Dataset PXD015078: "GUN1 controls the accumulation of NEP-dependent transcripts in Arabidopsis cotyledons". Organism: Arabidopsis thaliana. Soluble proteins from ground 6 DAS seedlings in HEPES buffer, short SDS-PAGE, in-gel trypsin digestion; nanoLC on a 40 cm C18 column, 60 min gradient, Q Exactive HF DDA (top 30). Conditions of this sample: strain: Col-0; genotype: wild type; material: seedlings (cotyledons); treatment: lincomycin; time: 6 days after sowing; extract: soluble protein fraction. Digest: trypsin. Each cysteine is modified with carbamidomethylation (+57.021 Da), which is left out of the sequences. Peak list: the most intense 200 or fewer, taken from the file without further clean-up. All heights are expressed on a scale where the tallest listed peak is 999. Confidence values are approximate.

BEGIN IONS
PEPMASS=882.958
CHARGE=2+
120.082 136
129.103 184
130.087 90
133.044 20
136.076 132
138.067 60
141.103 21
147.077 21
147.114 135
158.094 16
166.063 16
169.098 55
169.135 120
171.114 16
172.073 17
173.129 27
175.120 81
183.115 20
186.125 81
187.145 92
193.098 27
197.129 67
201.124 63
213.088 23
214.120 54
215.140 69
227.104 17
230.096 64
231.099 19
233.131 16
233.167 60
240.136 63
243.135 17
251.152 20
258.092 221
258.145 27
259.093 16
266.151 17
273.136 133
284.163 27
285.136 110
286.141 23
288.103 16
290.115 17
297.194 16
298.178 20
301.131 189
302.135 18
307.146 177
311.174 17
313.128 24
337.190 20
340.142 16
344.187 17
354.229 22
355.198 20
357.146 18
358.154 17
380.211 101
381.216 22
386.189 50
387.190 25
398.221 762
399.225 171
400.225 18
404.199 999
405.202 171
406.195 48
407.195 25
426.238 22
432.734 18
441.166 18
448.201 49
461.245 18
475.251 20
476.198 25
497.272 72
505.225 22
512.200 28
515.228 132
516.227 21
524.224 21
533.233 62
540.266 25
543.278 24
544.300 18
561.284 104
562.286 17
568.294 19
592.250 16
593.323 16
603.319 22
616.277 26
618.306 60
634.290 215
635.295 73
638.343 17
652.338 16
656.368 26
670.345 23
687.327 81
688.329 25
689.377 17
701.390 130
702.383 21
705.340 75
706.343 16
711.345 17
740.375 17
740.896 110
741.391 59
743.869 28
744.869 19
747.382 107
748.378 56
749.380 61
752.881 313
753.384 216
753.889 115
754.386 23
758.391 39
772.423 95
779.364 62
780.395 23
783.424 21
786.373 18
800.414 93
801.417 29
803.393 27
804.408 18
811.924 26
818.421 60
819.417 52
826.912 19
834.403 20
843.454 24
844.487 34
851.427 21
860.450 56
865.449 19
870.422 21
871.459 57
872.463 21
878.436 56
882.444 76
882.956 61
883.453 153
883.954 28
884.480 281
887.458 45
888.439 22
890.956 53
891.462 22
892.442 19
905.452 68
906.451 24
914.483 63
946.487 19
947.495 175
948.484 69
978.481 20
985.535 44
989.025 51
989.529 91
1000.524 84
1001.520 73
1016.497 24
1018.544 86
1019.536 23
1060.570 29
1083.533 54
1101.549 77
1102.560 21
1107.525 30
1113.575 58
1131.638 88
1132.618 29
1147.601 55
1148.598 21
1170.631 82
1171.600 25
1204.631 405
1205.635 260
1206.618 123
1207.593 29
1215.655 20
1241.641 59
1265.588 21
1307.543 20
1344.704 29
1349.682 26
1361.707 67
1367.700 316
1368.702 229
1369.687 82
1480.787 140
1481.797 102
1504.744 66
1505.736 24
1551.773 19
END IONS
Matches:
* IFHYGSISLITEPCK	near certain
PTMs: only the fixed ones
Molecular formula: C81H125N19O23S
Calculated monoisotopic mass: 1763.8916 Da
Cleavages seen: 13 of 14
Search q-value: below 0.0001
Measured neutral mass: 1763.901 Da
Residues whose order the peaks leave open: I1-F2
Labelled peaks: 120.082: imm. F, 129.103: y1-H2O, 130.087: y1-NH3, 133.044: imm. C(cam), 136.076: imm. Y, 147.114: y1, 173.129: internal SI-CO, 183.115: internal SI-H2O, 187.145: internal IT-CO, 197.129: internal IT-H2O, 201.124: internal SI, 213.088: internal TE-H2O, 215.140: internal IT, 227.104: internal EP, 230.096: internal PC-CO, 231.099: internal TE, 233.167: a2, 240.136: internal GSI-H2O, 258.092: internal PC, 258.145: internal GSI, 259.093: internal PC 13C, 273.136: internal HY-CO, 285.136: internal FH, 286.141: internal FH 13C, 290.115: y2-NH3, 301.131: internal HY, 302.135: internal HY 13C, 307.146: y2, 358.154: internal HYG, 380.211: b3-H2O, 381.216: b3-H2O 13C, 386.189: y3-H2O, 387.190: y3-H2O 13C, 398.221: b3, 399.225: b3 13C, 400.225: b3 13C2, 404.199: y3, 405.202: y3 13C, 448.201: internal FHY, 505.225: internal FHYG, 515.228: y4-H2O, 516.227: y4-H2O 13C, 533.233: y4, 543.278: b4-H2O, 561.284: b4, 562.286: b4 13C, 616.277: y5-H2O, 618.306: b5, 634.290: y5, 635.295: y5 13C, 687.327: b6-H2O, 688.329: b6-H2O 13C, 705.340: b6, 706.343: b6 13C, 743.869: y13-H2O++, 747.382: y6, 752.881: y13++, 753.384: y13++ 13C, 753.889: y13++ 13C2, 754.386: y13++ 13C3, 800.414: b7-H2O, 801.417: b7-H2O 13C, 818.421: b7, 819.417: b7 13C, 860.450: y7, 882.956: precursor++, 887.458: b8-H2O, 905.452: b8, 906.451: b8 13C, 947.495: y8, 1000.524: b9-H2O, 1001.520: b9-H2O 13C, 1018.544: b9, 1060.570: y9, 1131.638: b10, 1147.601: y10, 1148.598: y10 13C, 1204.631: y11, 1205.635: y11 13C, 1349.682: y12-H2O, 1361.707: b12, 1367.700: y12, 1368.702: y12 13C, 1504.744: y13, 1505.736: y13 13C